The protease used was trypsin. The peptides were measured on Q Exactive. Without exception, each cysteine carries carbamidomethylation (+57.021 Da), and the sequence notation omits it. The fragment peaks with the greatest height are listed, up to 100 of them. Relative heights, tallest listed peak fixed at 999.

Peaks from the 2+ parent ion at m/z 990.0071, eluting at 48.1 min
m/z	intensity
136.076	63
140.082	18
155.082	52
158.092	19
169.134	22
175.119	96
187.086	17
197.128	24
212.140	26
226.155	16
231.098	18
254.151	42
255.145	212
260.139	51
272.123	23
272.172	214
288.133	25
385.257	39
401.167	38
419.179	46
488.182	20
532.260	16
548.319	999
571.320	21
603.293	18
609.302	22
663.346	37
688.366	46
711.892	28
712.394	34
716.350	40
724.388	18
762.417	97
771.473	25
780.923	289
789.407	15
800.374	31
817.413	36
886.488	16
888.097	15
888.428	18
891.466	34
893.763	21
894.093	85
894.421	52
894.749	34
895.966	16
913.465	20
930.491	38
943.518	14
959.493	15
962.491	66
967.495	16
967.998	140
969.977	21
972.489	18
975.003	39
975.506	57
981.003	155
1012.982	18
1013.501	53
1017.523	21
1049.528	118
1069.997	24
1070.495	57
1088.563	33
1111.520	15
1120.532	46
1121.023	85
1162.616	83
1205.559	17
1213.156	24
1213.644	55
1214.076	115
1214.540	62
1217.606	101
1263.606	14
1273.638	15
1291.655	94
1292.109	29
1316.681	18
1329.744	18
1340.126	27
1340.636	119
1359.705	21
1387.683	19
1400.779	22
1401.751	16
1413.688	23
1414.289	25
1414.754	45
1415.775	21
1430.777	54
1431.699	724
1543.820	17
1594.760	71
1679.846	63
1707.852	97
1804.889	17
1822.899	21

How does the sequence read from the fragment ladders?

The precursor at m/z 990.0071 with charge 2+ has a neutral mass of 1978.000 Da.

With water plus a proton (19.018) as the starting point, the y ladder from the C-terminus reads:
y1 175.119: +156.101 = R
y2 272.172: +97.053 = P
y3 385.257: +113.085 = L/I
y4 548.319: +163.062 = Y
y5 663.346: +115.027 = D
y6 762.417: +99.071 = V
y7 891.466: +129.049 = E
y8 962.491: +71.025 = A
y9 1049.528: +87.037 = S
y10 1162.616: +113.088 = L/I
y11 1291.655: +129.039 = E
Beyond the last y ion, up to the whole peptide (MH+): 687.35 = an unassigned stretch

b ladder, read from the N-terminal end, beginning with a proton (1.007):
b(n) 419.179: +418.172 = an unassigned stretch
b(n) 532.260: +113.081 = L/I
b(n) 688.366: +156.106 = R
b(n) 817.413: +129.047 = E
b(n) 930.491: +113.078 = L/I
b(n) 1017.523: +87.032 = S
b(n) 1088.563: +71.040 = A
b(n) 1217.606: +129.043 = E
b(n) 1316.681: +99.075 = V
b(n) 1431.699: +115.018 = D
b(n) 1594.760: +163.061 = Y
b(n) 1707.852: +113.092 = L/I
b(n) 1804.889: +97.037 = P
MH+ less water exceeds the last b ion by 156.11, corresponding to R

So far the sequence reads [418.172 Da]LRELSAEVDYLPR, with masses in place of the unread parts. Leu and Ile weigh the same, so both are written L.

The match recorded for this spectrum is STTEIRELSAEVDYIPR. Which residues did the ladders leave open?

- STTE: calculated 418.170, observed 418.172
Whole peptide: calculated 1978.001 Da, measured 1978.000.

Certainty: 99%
Matched peaks:
y1 175.119
y2 272.172
y3 385.257
y4 548.319
y5 663.346
y6 762.417
y7 891.466
y8 962.491
y9 1049.528
y10 1162.616
y11 1291.655
y12++ 724.388
y13++ 780.923
y15++ 895.966
b4 419.179
b5 532.260
b6 688.366
b7 817.413
b8 930.491
b9 1017.523
b10 1088.563
b11 1217.606
b11++ 609.302
b12 1316.681
b13 1431.699
b13++ 716.350
b14 1594.760
b15 1707.852
b16 1804.889
y1-NH3 158.092
y2-NH3 255.145
y11-H2O 1273.638
y13-NH3 1543.820
b3-H2O 272.123
b4-H2O 401.167
b7-NH3 800.374
b8-NH3 913.465
b13-H2O 1413.688
a7 789.407
a15 1679.846
parent-H2O++ 981.003
int. TE 231.098
imm Y 136.076